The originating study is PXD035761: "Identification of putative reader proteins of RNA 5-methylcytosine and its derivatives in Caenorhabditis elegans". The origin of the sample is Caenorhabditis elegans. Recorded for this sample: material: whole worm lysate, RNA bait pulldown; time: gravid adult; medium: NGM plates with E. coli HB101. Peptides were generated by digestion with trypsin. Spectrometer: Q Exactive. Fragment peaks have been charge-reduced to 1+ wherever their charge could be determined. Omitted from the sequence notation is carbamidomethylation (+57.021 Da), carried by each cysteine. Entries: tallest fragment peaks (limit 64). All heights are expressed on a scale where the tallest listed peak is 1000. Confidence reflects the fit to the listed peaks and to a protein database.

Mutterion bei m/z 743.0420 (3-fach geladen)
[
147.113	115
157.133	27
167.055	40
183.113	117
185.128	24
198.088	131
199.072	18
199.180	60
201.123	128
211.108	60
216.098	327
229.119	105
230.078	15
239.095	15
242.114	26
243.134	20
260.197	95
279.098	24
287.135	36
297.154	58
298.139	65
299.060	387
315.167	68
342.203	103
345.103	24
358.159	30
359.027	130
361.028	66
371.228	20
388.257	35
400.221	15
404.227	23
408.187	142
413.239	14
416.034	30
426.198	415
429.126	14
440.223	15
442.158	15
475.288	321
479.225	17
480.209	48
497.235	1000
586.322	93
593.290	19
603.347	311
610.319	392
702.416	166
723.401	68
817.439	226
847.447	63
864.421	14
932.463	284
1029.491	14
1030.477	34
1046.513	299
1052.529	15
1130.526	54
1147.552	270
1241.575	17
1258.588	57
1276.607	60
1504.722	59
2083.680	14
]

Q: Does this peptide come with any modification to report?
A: Yes, record cyclisation to pyroglutamate on the N-terminus.

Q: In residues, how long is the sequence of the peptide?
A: Its length is 20 residues.

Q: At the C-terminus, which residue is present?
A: Lysine (K).

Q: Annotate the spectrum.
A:
  147.113 y1
  260.197 y2
  388.257 y3
  475.288 y4
  603.347 y5
  702.416 y6
  817.439 y7
  932.463 y8
  1046.513 y9
  1147.552 y10
  1276.607 y11
  1504.722 y13
  211.108 b2
  298.139 b3
  426.198 b4
  497.235 b5
  610.319 b6
  723.401 b7
  371.228 y3-NH3
  586.322 y5-NH3
  400.221 y7-H2O 2+
  1029.491 y9-NH3
  1130.526 y10-NH3
  1258.588 y11-H2O
  408.187 b4-H2O
  479.225 b5-H2O
  480.209 b5-NH3
  593.290 b6-NH3
  183.113 a2
  157.133 AL-CO internal
  185.128 AL internal
  198.088 SQ-H2O internal
  201.123 ID-CO internal
  216.098 SQ internal
  229.119 ID internal
  230.078 ND internal
  243.134 LE internal
  287.135 SQA internal
  297.154 VSQ-H2O internal
  315.167 VSQ internal
  342.203 LID internal
  345.103 NDD internal
  358.159 DLE internal
  413.239 ALID internal

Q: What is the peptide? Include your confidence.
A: [Gln->pyro-Glu]-QVSQALIDLETNDDVQSQLK
Match confidence: firm
Lower-ranked matches: nothing close

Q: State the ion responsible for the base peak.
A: Ion b5 is the peak at m/z 497.235: the first 5 residues (QVSQA), charge 1+.

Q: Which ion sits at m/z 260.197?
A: At m/z 260.197 the ion is y2, which denotes the last 2 residues (LK), charge 1+.

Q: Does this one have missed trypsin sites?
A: None present.